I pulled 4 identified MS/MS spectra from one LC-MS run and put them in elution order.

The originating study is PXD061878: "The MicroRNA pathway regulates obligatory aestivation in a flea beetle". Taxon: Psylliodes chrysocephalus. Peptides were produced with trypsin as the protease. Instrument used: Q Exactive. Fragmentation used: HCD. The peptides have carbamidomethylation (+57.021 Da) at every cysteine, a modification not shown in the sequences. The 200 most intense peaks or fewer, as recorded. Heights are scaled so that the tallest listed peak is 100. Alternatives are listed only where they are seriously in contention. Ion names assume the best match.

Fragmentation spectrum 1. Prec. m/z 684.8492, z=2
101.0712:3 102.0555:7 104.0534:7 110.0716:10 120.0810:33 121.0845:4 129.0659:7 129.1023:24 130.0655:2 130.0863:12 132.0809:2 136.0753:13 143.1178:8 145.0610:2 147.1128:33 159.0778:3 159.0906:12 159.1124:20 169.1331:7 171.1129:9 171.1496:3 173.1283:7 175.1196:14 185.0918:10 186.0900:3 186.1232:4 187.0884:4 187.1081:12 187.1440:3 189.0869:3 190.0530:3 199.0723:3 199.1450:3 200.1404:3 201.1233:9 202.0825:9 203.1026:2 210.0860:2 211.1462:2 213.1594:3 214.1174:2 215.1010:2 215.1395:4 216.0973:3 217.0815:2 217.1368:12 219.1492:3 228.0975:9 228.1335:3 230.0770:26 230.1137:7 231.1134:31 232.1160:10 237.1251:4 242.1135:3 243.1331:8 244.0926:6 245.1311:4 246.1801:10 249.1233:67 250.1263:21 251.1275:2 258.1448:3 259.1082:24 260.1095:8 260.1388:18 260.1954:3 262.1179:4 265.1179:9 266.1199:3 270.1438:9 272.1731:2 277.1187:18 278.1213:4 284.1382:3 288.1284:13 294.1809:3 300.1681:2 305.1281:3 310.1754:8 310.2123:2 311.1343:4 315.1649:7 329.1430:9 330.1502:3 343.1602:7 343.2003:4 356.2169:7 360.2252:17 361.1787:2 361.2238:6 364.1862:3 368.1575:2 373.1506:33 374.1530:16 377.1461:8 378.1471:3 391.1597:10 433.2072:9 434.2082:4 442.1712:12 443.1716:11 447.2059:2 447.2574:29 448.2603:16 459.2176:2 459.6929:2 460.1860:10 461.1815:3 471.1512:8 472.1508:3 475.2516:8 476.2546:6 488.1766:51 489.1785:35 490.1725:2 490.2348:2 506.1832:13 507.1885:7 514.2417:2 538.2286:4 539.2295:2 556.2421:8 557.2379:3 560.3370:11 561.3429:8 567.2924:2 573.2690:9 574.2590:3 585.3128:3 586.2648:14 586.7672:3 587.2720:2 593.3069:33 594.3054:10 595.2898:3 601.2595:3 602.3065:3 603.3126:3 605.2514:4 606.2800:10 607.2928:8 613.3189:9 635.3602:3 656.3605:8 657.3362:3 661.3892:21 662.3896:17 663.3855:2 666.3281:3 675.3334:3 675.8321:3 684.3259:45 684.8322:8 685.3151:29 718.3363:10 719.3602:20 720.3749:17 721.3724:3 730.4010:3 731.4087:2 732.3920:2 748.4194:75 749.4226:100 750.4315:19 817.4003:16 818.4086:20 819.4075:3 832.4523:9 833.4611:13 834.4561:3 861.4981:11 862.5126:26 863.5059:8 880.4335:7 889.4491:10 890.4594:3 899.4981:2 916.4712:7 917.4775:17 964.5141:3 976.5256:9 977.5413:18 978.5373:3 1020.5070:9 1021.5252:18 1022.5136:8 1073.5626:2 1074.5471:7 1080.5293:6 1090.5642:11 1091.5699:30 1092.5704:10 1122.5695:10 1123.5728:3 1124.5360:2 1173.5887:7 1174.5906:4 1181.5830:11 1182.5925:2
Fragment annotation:
- 147.1128: y1
- 246.1801: y2
- 360.2252: y3
- 447.2574: y4
- 560.3370: y5
- 661.3892: y6
- 748.4194: y7
- 861.4981: y8
- 976.5256: y9
- 1090.5642: y10
- 277.1187: b2
- 391.1597: b3
- 506.1832: b4
- 129.1023: y1-H2O
- 130.0863: y1-NH3
- 343.2003: y3-NH3
- 730.4010: y7-H2O
- 1073.5626: y10-NH3
- 259.1082: b2-H2O
- 373.1506: b3-H2O
- 488.1766: b4-H2O
- 601.2595: b5-H2O
- 102.0555: a1
- 249.1233: a2
- 675.3334: parent-NH3^2
- 315.1649: internal-LSN
- 343.1602: internal-NDI
- 377.1461: internal-FND
- 120.0810: immonium F
- 121.0845: immonium F M+1
- 250.1263: a2 M+1
- 251.1275: a2 M+2
- 260.1095: b2-H2O M+1
- 278.1213: b2 M+1
- 374.1530: b3-H2O M+1
- 378.1471: internal-FND M+1
- 448.2603: y4 M+1
- 507.1885: b4 M+1
- 561.3429: y5 M+1
- 662.3896: y6 M+1
- 675.8321: parent-NH3^2 M+1
- 731.4087: y7-H2O M+1
- 749.4226: y7 M+1
- 750.4315: y7 M+2
- 1091.5699: y10 M+1
- 1092.5704: y10 M+2
Assignment: EFNDISTLSNVK via the M+2 peak
Posterior probability: 99%
Molecular formula: C59H95N15O22
Monoisotopic mass: 1365.6776 Da
Share of listed intensity explained: 42%
Cleavages seen: 10 of 11
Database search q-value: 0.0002

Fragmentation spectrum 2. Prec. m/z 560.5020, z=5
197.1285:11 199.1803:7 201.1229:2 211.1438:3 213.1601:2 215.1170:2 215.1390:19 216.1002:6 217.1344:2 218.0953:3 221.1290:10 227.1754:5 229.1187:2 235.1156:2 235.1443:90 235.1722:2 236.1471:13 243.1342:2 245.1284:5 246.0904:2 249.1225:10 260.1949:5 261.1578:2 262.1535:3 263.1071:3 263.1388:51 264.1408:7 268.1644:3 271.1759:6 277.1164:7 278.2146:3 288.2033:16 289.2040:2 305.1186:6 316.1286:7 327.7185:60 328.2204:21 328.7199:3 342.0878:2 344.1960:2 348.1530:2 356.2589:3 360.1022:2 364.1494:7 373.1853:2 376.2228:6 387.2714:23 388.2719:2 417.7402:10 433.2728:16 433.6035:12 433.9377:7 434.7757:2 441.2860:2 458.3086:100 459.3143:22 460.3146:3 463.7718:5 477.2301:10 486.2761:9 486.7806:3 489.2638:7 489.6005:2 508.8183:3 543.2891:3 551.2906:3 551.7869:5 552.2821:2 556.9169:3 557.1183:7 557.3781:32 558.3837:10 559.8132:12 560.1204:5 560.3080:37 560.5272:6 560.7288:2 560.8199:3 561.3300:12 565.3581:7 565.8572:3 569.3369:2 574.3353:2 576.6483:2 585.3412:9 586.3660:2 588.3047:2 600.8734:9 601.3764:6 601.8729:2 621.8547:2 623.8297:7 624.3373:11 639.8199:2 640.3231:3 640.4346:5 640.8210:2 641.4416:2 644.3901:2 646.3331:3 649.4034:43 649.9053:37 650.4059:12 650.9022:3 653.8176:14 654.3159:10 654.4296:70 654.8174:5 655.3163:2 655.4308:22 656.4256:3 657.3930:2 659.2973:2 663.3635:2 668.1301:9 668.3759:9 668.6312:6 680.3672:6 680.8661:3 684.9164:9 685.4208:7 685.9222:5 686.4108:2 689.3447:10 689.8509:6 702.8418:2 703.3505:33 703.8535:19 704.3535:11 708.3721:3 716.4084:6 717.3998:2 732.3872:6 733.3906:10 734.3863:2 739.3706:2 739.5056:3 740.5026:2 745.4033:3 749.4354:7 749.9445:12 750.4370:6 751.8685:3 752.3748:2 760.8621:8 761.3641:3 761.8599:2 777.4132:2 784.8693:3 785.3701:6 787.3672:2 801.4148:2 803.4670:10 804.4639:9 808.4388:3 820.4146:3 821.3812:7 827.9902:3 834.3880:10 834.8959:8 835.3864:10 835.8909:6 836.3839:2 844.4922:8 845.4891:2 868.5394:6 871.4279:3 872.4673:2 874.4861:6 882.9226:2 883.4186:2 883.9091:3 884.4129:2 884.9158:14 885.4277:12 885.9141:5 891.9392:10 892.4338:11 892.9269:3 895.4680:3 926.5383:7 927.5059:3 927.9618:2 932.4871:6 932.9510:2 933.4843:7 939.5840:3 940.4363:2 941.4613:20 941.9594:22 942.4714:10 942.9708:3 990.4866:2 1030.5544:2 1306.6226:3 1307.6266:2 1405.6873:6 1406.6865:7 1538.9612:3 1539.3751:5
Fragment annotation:
- 288.2033: y2
- 387.2714: y3
- 458.3086: y4
- 557.3781: y5
- 654.4296: y6
- 327.7185: y6^2
- 263.1388: b2
- 376.2228: b3
- 624.3373: b5
- 739.3706: b6
- 271.1759: y2-NH3
- 441.2860: y4-NH3
- 245.1284: b2-H2O
- 235.1443: a2
- 197.1285: internal-VP
- 213.1601: internal-VL
- 215.1390: internal-LT
- 221.1290: internal-TF-CO
- 243.1342: internal-EL
- 249.1225: internal-TF
- 268.1644: internal-PVA
- 364.1494: internal-TFD
- 236.1471: a2 M+1
- 264.1408: b2 M+1
- 289.2040: y2 M+1
- 328.2204: y6^2 M+1
- 328.7199: y6^2 M+2
- 388.2719: y3 M+1
- 459.3143: y4 M+1
- 460.3146: y4 M+2
- 558.3837: y5 M+1
- 655.4308: y6 M+1
Assignment: YVLTFDPDDDKHIKDELVPVAVIR via the M+1 peak
Posterior probability: 90%
Molecular formula: C128H201N31O39
Monoisotopic mass: 2796.4698 Da
Share of listed intensity explained: 39%
Cleavages seen: 9 of 23
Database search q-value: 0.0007

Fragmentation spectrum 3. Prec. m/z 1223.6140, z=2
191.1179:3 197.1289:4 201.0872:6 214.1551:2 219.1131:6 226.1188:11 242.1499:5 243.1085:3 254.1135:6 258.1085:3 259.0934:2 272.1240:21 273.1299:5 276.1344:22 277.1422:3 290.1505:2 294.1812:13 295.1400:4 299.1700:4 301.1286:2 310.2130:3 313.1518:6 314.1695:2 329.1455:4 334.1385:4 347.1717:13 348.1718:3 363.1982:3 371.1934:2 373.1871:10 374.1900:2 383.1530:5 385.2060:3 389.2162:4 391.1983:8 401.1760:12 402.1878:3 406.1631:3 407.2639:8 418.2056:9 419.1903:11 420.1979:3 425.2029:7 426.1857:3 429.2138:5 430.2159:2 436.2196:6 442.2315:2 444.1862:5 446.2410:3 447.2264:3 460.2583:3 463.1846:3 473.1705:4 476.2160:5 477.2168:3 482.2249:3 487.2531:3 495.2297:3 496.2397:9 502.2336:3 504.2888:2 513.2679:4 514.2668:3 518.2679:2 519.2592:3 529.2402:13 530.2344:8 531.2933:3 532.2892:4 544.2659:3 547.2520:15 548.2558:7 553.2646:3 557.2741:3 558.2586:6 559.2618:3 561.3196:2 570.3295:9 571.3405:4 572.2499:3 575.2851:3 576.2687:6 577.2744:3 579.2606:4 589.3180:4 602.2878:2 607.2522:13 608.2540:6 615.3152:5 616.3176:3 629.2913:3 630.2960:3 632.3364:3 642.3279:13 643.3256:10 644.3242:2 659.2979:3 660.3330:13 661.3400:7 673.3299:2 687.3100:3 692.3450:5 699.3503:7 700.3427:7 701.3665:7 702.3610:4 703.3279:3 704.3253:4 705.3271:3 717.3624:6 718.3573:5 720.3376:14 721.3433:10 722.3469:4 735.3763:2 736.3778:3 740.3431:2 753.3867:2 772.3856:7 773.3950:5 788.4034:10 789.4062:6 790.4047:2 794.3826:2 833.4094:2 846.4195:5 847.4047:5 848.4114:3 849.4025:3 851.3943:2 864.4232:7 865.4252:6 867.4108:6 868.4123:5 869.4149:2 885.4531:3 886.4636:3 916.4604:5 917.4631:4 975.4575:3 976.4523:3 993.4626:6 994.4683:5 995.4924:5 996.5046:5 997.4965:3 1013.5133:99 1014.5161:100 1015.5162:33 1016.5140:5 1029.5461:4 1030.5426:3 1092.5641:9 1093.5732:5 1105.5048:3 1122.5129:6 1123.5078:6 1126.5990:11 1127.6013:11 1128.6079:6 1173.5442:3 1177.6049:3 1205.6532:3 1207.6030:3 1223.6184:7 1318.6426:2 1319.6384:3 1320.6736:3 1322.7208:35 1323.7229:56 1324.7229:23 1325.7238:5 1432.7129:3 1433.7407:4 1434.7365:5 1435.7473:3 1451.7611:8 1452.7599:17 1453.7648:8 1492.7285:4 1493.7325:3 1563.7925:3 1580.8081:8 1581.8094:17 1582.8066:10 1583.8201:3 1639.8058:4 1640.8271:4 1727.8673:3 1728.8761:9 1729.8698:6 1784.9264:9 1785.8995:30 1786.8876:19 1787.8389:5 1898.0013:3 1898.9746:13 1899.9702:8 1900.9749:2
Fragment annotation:
- 294.1812: y2
- 407.2639: y3
- 570.3295: y4
- 701.3665: y5
- 788.4034: y6
- 916.4604: y7
- 1013.5133: y8
- 1126.5990: y9
- 1322.7208: y11
- 1451.7611: y12
- 1580.8081: y13
- 1727.8673: y14
- 1898.0013: y16
- 201.0872: b2
- 272.1240: b3
- 419.1903: b4
- 547.2520: b5
- 660.3330: b6
- 717.3624: b7
- 864.4232: b8
- 993.4626: b9
- 1122.5129: b10
- 1318.6426: b12
- 995.4924: y8-H2O
- 1433.7407: y12-H2O
- 1434.7365: y12-NH3
- 1563.7925: y13-NH3
- 254.1135: b3-H2O
- 401.1760: b4-H2O
- 529.2402: b5-H2O
- 642.3279: b6-H2O
- 699.3503: b7-H2O
- 846.4195: b8-H2O
- 847.4047: b8-NH3
- 975.4575: b9-H2O
- 976.4523: b9-NH3
- 1639.8058: b15-NH3
- 391.1983: a4
- 519.2592: a5
- 632.3364: a6
- 191.1179: internal-AF-CO
- 197.1289: internal-PV
- 214.1551: internal-QL-CO
- 219.1131: internal-AF
- 226.1188: internal-PQ
- 242.1499: internal-QL
- 259.0934: internal-EE
- 276.1344: internal-FQ
- 290.1505: internal-AAF
- 295.1400: internal-PQS-H2O
- 299.1700: internal-QLG
- 310.2130: internal-PVI
- 313.1518: internal-PQS
- 334.1385: internal-GFE
- 347.1717: internal-AFQ
- 389.2162: internal-FQL
- 406.1631: internal-FEE
- 418.2056: internal-AAFQ
- 446.2410: internal-FQLG
- 447.2264: internal-LGFE
- 460.2583: internal-AFQL
- 463.1846: internal-GFEE
- 495.2297: internal-SMYI
- 607.2522: internal-PQSMY
- 720.3376: internal-PQSMYI
- 273.1299: b3 M+1
- 348.1718: internal-AFQ M+1
- 420.1979: b4 M+1
- 548.2558: b5 M+1
- 608.2540: internal-PQSMY M+1
- 643.3256: b6-H2O M+1
- 644.3242: b6-H2O M+2
- 661.3400: b6 M+1
- 721.3433: internal-PQSMYI M+1
- 722.3469: internal-PQSMYI M+2
- 789.4062: y6 M+1
- 790.4047: y6 M+2
- 848.4114: b8-NH3 M+1
- 865.4252: b8 M+1
- 917.4631: y7 M+1
- 994.4683: b9 M+1
- 996.5046: y8-H2O M+1
- 1014.5161: y8 M+1
- 1015.5162: y8 M+2
- 1016.5140: y8 M+3
- 1123.5078: b10 M+1
- 1127.6013: y9 M+1
- 1128.6079: y9 M+2
- 1319.6384: b12 M+1
- 1323.7229: y11 M+1
- 1324.7229: y11 M+2
- 1325.7238: y11 M+3
- 1435.7473: y12-NH3 M+1
- 1452.7599: y12 M+1
- 1453.7648: y12 M+2
- 1581.8094: y13 M+1
- 1582.8066: y13 M+2
- 1583.8201: y13 M+3
- 1728.8761: y14 M+1
- 1729.8698: y14 M+2
Assignment: EAAFQLGFEEPVIPQSMYIFK via the M+2 peak
Posterior probability: 99%
Molecular formula: C116H170N24O32S
Monoisotopic mass: 2443.2134 Da
Share of listed intensity explained: 69%
Cleavages seen: 17 of 20
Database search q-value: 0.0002

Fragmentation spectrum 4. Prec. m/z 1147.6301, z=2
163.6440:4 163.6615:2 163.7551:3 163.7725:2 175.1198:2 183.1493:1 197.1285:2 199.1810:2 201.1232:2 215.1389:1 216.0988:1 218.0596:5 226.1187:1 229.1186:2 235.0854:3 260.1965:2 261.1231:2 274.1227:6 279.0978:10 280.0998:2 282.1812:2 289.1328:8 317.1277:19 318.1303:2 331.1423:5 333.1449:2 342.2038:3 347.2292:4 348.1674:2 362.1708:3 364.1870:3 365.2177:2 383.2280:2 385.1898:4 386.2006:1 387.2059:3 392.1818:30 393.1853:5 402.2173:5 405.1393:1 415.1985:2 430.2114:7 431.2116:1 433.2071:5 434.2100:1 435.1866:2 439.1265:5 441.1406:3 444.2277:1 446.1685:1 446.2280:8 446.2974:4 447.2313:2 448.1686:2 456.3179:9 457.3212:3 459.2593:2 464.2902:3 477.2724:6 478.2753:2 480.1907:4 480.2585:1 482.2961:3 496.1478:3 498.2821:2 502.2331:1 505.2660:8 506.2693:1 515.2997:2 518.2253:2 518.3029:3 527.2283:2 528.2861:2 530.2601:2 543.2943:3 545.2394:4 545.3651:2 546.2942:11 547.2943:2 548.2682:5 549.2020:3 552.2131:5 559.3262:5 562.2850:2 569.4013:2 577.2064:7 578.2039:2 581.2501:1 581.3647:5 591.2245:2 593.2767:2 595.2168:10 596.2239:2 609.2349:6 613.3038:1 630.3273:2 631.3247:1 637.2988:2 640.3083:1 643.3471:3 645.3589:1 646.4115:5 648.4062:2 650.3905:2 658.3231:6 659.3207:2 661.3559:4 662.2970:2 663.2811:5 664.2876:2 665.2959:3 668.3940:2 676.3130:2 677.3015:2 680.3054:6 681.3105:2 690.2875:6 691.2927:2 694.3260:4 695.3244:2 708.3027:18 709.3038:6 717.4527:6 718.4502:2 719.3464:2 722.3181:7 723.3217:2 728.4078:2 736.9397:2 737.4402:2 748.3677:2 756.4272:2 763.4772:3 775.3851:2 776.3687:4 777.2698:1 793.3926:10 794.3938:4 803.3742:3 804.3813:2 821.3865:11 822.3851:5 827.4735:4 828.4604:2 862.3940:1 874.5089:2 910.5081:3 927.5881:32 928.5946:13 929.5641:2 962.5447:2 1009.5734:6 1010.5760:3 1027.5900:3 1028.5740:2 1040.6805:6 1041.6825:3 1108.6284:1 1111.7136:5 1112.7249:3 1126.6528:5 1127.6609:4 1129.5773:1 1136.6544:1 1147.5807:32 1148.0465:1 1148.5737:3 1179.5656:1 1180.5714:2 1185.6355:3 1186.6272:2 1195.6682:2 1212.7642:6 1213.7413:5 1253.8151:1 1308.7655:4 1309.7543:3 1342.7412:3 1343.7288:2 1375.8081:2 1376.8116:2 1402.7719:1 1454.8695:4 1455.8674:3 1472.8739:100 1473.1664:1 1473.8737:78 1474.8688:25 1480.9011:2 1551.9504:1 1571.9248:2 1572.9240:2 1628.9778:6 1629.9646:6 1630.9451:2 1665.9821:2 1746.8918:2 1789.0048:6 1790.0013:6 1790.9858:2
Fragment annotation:
- 260.1965: y2
- 347.2292: y3
- 446.2974: y4
- 545.3651: y5
- 646.4115: y6
- 717.4527: y7
- 927.5881: y9
- 1040.6805: y10
- 1111.7136: y11
- 1212.7642: y12
- 1375.8081: y13
- 1472.8739: y14
- 736.9397: y14^2
- 1571.9248: y15
- 1628.9778: y16
- 1789.0048: y17
- 279.0978: b2
- 392.1818: b3
- 505.2660: b4
- 665.2959: b5
- 722.3181: b6
- 821.3865: b7
- 1454.8695: y14-H2O
- 803.3742: b7-H2O
- 364.1870: a3
- 477.2724: a4
- 637.2988: a5
- 694.3260: a6
- 793.3926: a7
- 197.1285: internal-VP
- 201.1232: internal-TV
- 218.0596: internal-CG
- 229.1186: internal-DL
- 261.1231: internal-PY
- 274.1227: internal-IC
- 282.1812: internal-ALP
- 317.1277: internal-CGV
- 331.1423: internal-ICG
- 342.2038: internal-DLI
- 362.1708: internal-PYT
- 383.2280: internal-TALP
- 387.2059: internal-LIC
- 430.2114: internal-ICGV
- 433.2071: internal-PYTA
- 444.2277: internal-LICG
- 482.2961: internal-PIATV
- 502.2331: internal-DLIC
- 546.2942: internal-PYTAL
- 581.3647: internal-PIATVV
- 643.3471: internal-PYTALP
- 280.0998: b2 M+1
- 318.1303: internal-CGV M+1
- 393.1853: b3 M+1
- 431.2116: internal-ICGV M+1
- 434.2100: internal-PYTA M+1
- 478.2753: a4 M+1
- 506.2693: b4 M+1
- 547.2943: internal-PYTAL M+1
- 695.3244: a6 M+1
- 718.4502: y7 M+1
- 723.3217: b6 M+1
- 737.4402: y14^2 M+1
- 794.3938: a7 M+1
- 804.3813: b7-H2O M+1
- 822.3851: b7 M+1
- 928.5946: y9 M+1
- 1041.6825: y10 M+1
- 1112.7249: y11 M+1
- 1376.8116: y13 M+1
- 1455.8674: y14-H2O M+1
- 1473.8737: y14 M+1
- 1474.8688: y14 M+2
- 1572.9240: y15 M+1
- 1790.0013: y17 M+1
Assignment: YDLICGVPYTALPIATVVSIK via the M+1 peak
Posterior probability: 99%
Molecular formula: C107H173N23O30S
Monoisotopic mass: 2292.2439 Da
Share of listed intensity explained: 59%
Cleavages seen: 17 of 20
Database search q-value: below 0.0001